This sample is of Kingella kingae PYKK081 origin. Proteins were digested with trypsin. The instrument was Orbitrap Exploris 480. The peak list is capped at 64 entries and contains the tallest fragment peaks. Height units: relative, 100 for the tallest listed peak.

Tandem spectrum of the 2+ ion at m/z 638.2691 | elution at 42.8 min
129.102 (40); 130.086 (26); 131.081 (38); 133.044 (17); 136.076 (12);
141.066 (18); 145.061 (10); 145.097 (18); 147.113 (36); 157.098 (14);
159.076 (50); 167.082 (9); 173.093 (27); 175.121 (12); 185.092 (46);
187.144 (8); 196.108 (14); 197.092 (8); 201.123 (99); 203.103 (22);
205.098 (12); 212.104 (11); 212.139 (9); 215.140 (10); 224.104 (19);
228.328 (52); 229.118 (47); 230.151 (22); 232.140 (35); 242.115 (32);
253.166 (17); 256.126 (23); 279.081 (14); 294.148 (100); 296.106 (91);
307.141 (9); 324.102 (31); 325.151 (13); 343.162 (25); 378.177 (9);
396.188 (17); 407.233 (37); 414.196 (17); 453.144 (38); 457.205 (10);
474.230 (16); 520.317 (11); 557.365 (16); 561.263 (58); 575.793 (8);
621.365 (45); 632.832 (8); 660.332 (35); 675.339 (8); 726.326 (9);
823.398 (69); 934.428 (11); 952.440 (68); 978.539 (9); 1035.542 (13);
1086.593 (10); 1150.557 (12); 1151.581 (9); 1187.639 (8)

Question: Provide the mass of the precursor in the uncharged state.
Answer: (m/z − 1.00728) × 2 = 1274.524 Da.

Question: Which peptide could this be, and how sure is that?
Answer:
1. C(+57.02)YEYVSPSDR (0.99)

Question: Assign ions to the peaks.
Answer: 175.12 y_1 +R | 474.23 y_4 +PSD | 561.26 y_5 +S | 660.33 y_6 +V | 823.40 y_7 +Y | 952.44 y_8 +E | 324.10 b_2 +C(+57.02)Y | 453.14 b_3 +E | 457.21 y_4-NH3 | 934.43 y_8-H2O | 133.04 a_1 | 296.11 a_2 | 136.08 imm. Y